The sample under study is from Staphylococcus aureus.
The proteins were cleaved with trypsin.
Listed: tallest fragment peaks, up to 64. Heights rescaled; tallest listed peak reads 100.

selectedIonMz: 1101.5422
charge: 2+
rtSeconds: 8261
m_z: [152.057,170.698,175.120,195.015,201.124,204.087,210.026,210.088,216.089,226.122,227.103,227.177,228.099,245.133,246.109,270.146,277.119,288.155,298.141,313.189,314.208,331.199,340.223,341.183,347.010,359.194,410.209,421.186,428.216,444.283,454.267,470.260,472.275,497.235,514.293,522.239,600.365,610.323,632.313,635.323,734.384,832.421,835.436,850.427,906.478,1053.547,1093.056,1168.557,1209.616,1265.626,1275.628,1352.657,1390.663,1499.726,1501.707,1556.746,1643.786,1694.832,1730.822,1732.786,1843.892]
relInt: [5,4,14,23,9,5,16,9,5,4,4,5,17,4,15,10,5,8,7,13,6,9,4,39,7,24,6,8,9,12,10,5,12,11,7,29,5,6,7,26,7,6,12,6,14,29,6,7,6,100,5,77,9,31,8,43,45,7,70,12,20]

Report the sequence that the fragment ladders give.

Precursor m/z 1101.5422 at 2+ works out to 2201.070 Da neutral mass.

Series: y; read from: C-terminus; start: water plus a proton (19.018):
y1 175.120: +156.102 = R
y3 421.186: +246.066 = possibly D + M (order not shown)
y4 522.239: +101.053 = T
y5 635.323: +113.084 = L/I
y6 734.384: +99.061 = V
y7 835.436: +101.052 = T
y8 906.478: +71.042 = A
y9 1053.547: +147.069 = F
y10 1168.557: +115.010 = D
y11 1265.626: +97.069 = P
y12 1352.657: +87.031 = S
y13 1499.726: +147.069 = F
y14 1556.746: +57.020 = G
y15 1643.786: +87.040 = S
y16 1730.822: +87.036 = S
y17 1843.892: +113.070 = L/I
What remains between the final y ion and the whole peptide (MH+)? 358.19 = a gap that this step does not resolve

Start at 1.007 (a proton) and follow the b series from the N-terminus:
b? 246.109: +245.102 = possibly M + N (order not shown)
b? 359.194: +113.085 = L/I
b? 472.275: +113.081 = L/I
b? 850.427: +378.152 = a gap that this step does not resolve

Reading, N- to C-terminus: {245.102}LLSSGFSPDFATVLT{246.066}R (unresolved stretches are given as masses). Read L as L or I.

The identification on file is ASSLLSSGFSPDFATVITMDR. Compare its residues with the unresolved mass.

- ASS: calculated 245.101, observed 245.102
- MD: calculated 246.067, observed 246.066
Its calculated mass is 2201.067 Da, and the precursor gives 2201.070.

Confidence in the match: firm
Assignments: 175.12: y1, 421.19: y3, 522.24: y4, 635.32: y5, 734.38: y6, 835.44: y7, 906.48: y8, 1053.55: y9, 1168.56: y10, 1265.63: y11, 1352.66: y12, 1499.73: y13, 1556.75: y14, 1643.79: y15, 1730.82: y16, 1843.89: y17, 246.11: b3, 359.19: b4, 472.28: b5, 850.43: b9, 228.10: b3-H2O, 341.18: b4-H2O, 454.27: b5-H2O, 832.42: b9-H2O, 331.20: a4, 444.28: a5, 201.12: int. SL, 227.18: int. LL, 270.15: int. SSL-H2O, 288.16: int. SSL, 314.21: int. SLL